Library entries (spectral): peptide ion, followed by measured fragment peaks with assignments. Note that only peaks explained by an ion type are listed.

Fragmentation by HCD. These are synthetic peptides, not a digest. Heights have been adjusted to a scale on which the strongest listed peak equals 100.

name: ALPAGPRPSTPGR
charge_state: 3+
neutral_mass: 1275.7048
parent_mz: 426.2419
mass,INTENSITY %,label
112.086,8.9,Imm-R-NH3
127.087,6.7,internal GP-CO
141.102,22.7,internal PA-CO
155.082,10.2,internal GP
157.134,37.9,a2
158.093,5.9,y1-NH3
169.097,9.7,internal PA
175.119,37.3,y1
185.129,8.1,b2
207.112,4.0,y4-NH3²⁺
226.119,6.4,internal PAG
311.182,3.9,y3-H2O
312.166,11.0,y3-NH3
329.193,9.5,y3
382.219,3.9,internal AGPR
434.245,7.5,y8²⁺
454.243,4.4,y9-NH3²⁺
462.754,48.0,y9²⁺
489.761,7.9,y10-NH3²⁺
498.273,100.0,y10²⁺
517.276,5.0,y5
538.285,10.8,y11-NH3²⁺
546.800,44.4,y11²⁺
614.326,41.5,y6
907.475,7.2,y9-NH3
978.511,5.9,y10-NH3
Match probability: 0.95

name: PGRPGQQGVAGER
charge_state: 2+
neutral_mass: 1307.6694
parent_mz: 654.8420
mass,INTENSITY %,label
112.086,12.8,Imm-R-NH3
155.081,4.6,b2
158.091,10.0,y1-NH3
175.119,46.6,y1
187.072,5.9,internal GE
283.140,6.7,internal PGQ
283.187,10.6,a3
294.156,28.7,b3-NH3
311.182,43.5,b3
344.154,10.2,y3-NH3
361.184,6.3,y3
389.702,16.6,b8²⁺
415.192,6.0,y4-NH3
432.220,6.6,y4
474.754,4.5,b10²⁺
491.235,5.2,y10-NH3²⁺
499.755,15.9,y10²⁺
577.802,4.6,y11²⁺
588.309,10.6,y6
593.315,8.2,b6
645.837,15.9,p-H2O²⁺
646.329,48.9,p-NH3²⁺
699.339,4.8,y7-NH3
716.367,10.5,y7
721.364,4.8,b7
778.400,12.2,b8
849.469,11.1,a9
877.461,8.8,b9
901.448,8.2,y9
948.499,7.8,b10
981.480,4.8,y10-NH3
998.499,100.0,y10
1005.525,8.7,b11
1106.576,16.6,a12
1134.568,15.2,b12
1194.602,17.7,y12-NH3
Match probability: 0.99